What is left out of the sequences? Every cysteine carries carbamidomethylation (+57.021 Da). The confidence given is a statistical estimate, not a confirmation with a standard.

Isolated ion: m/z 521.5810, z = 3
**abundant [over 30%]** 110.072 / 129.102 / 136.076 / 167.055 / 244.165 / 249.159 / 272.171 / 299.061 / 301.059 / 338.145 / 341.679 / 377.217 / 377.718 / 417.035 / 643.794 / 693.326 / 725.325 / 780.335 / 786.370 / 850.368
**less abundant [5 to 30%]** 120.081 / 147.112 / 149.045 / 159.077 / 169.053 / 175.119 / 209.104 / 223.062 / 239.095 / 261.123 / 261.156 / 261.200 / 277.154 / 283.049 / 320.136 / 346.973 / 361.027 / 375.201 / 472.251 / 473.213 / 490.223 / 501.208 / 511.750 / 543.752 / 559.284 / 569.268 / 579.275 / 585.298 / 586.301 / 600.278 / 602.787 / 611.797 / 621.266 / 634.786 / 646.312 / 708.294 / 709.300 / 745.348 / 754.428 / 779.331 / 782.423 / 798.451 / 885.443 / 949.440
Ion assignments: 175.119 y1; 272.171 y2; 472.251 y4; 559.284 y5; 646.312 y6; 850.368 y8; 949.440 y9; 543.752 y10 2+; 579.275 y11 2+; 643.794 y12 2+; 725.325 y13 2+; 277.154 b2; 786.370 y8-CH4SO; 885.443 y9-CH4SO; 511.750 y10-CH4SO 2+; 611.797 y12-CH4SO 2+; 634.786 y12-H2O 2+; 693.326 y13-CH4SO 2+; 249.159 a2; 320.136 internal EAH-H2O; 338.145 internal EAH; 501.208 internal YEAH; 110.072 imm. H; 136.076 imm. Y
ID: IYEAHVGM[+15.9949]SSAEPR (99%)
Monoisotopic mass: 1561.7195 Da | Matched intensity: 44% | Bonds covered: 11 of 13 | Neutral mass: 1561.721 Da
Looks chimeric with: IGREEPVASMDNGGK (3+), giving 147.112 y1; 261.156 y3; 375.201 y4; 490.223 y5; 585.298 b5; 621.266 y6; 708.294 y7; 779.331 y8

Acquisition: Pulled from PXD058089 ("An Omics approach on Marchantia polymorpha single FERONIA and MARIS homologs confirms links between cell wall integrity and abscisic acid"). Species sampled: Marchantia polymorpha. The proteins were cleaved with trypsin. Precursors were fragmented using HCD; instrument: Q Exactive Plus.